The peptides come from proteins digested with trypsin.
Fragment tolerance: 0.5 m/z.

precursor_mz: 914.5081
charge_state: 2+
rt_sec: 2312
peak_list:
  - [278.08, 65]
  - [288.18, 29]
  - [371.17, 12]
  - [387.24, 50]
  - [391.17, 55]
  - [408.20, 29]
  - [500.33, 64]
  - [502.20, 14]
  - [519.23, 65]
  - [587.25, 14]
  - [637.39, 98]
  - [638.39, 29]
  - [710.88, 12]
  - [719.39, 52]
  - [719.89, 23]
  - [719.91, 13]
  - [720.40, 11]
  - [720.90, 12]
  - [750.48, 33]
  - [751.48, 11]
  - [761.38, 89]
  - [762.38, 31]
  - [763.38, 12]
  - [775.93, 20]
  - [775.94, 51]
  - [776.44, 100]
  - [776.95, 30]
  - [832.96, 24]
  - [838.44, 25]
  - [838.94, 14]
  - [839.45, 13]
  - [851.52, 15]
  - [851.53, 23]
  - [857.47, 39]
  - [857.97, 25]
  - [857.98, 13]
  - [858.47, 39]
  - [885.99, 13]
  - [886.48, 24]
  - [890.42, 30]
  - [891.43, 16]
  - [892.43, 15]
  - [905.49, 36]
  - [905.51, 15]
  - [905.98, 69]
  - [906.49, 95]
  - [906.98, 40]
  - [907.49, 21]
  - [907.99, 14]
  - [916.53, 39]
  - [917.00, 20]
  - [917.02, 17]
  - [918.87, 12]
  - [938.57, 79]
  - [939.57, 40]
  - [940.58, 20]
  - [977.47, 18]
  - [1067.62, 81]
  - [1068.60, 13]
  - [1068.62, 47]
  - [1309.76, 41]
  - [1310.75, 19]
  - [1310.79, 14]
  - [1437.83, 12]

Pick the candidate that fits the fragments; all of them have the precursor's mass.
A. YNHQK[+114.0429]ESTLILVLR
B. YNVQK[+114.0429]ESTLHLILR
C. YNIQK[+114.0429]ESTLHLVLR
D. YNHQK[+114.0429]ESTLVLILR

C: YNIQK[+114.0429]ESTLHLVLR. Matched ions (b and y): 7 for A, 4 for B, 20 for C and 4 for D.

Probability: 0.99
Interpreted peaks: b2 (278.08), y2 (288.18), y3 (387.24), b3 (391.17), y4 (500.33), b4-NH3 (502.20), b4 (519.23), y5 (637.39), y5 isotope (638.39), y11 2+ (719.39), y6 (750.48), y6 isotope (751.48), b5 (761.38), b5 isotope (762.38), y12 2+ (776.44), y13 2+ (832.96), y7 (851.53), b6 (890.42), b6 isotope (891.43), precursor-H2O 2+ (905.49), precursor-NH3 2+ (906.49), y8 (938.57), y8 isotope (939.57), b7 (977.47), y9 (1067.62), y9 isotope (1068.60), y10 (1309.76), y10 isotope (1310.75), y11 (1437.83)